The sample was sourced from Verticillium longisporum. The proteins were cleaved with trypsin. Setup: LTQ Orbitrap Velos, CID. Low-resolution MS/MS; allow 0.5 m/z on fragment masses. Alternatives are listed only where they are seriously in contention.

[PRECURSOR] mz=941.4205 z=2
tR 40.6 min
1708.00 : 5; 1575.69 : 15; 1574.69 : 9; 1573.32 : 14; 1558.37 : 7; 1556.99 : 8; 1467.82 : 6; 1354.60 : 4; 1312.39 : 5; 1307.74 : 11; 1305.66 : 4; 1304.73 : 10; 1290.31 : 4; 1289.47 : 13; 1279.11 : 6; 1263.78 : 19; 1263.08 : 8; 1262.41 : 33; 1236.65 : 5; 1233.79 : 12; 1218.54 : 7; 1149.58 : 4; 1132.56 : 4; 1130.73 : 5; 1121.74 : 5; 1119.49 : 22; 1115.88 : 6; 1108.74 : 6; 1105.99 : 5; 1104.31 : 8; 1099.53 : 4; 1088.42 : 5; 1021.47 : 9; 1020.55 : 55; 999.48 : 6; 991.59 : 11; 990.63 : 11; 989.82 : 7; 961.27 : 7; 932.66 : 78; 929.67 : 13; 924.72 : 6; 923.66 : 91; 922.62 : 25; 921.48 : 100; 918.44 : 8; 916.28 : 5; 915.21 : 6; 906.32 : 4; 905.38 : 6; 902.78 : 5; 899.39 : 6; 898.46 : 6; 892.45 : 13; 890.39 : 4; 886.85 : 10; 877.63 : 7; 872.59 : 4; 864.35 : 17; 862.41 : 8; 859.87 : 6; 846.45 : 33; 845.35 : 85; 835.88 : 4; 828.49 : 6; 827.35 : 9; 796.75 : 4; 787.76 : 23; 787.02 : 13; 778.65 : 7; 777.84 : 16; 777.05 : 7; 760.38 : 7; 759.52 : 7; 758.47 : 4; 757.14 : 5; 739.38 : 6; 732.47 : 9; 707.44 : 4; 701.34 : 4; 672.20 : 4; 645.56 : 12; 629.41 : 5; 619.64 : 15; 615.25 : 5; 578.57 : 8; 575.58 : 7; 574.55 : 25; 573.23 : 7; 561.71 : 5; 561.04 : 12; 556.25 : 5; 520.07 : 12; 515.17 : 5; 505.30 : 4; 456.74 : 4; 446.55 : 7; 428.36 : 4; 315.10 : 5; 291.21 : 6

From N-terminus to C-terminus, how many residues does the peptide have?
Residues: 17.

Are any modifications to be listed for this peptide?
Yes. Modification list: carbamidomethylation on C12.

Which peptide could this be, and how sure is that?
{"QGNDYANVVGSC(+57.02)LDVDR": "secure"}

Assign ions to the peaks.
759.52 [y6-H2O], 845.35 [b8-NH3], 846.45 [b8-NH3 isotope], 862.41 [b8], 864.35 [y7], 877.63 [y16++], 921.48 [y8], 922.62 [y8 isotope], 932.66 [p-H2O++], 1020.55 [y9], 1021.47 [y9 isotope], 1088.42 [b11-NH3], 1119.49 [y10], 1233.79 [y11], 1304.73 [y12], 1305.66 [y12 isotope], 1467.82 [y13], 1574.69 [b15-H2O], 1575.69 [b15-NH3]

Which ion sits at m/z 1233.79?
Peak m/z 1233.79 -> y11: the last 11 residues (NVVGSCLDVDR), charge 1+.